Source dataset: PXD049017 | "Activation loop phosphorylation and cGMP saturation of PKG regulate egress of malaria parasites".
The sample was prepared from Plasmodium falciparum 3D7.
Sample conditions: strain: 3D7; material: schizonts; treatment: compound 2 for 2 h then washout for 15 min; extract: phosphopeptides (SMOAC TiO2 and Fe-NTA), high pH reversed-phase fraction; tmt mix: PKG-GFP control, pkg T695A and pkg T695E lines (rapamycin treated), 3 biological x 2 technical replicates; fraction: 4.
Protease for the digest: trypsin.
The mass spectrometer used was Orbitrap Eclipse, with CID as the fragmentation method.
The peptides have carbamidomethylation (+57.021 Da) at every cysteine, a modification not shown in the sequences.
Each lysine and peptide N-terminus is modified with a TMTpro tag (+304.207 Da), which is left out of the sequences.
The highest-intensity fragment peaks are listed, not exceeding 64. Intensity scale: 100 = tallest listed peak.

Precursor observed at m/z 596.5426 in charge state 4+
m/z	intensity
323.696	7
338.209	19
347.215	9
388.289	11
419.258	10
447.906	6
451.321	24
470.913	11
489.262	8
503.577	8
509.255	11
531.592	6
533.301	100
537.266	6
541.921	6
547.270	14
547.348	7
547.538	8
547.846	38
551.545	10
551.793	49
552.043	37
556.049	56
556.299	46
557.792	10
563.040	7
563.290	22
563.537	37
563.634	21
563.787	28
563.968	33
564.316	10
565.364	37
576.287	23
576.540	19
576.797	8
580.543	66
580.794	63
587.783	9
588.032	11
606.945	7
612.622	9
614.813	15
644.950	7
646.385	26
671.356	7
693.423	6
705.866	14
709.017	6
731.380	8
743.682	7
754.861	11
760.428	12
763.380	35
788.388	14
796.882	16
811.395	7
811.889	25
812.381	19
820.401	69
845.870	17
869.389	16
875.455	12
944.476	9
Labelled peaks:
451.321 y1 +K
565.364 y2 +N
693.423 y3 +Q
347.215 y3^2+
489.262 y5^2+ +M[Oxidation]H
557.792 y6^2+ +H
614.813 y7^2+ +N
671.356 y8^2+ +L
447.906 y8^3+
754.861 y9^2+ +S[Phospho]
503.577 y9^3+
869.389 y11^2+ +ND
419.258 b1 +N
533.301 b2 +N
646.385 b3 +L
760.428 b4 +N
875.455 b5 +D
845.870 b11^2+
644.950 b13^3+ +QN
705.866 y9-98^2+
763.380 y10-98^2+
820.401 y11-98^2+
944.476 b6-98
796.882 b11-98^2+
580.543 p-64^4+
580.794 p-64^4+ M+1
Proposed peptides:
- NNLNDS[Phospho]LNHM[Oxidation]HQNK (0.99)
Calculated mass: 2382.1397 Da
Matched intensity: 48%
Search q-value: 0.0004
Protein: Nuclear migration protein nudC (PF3D7_1336800, Q8IDW4)
Position in protein: 172-185
Organism: Plasmodium falciparum
Observed mass: 2382.141 Da
Order not shown by the fragments: M10-H11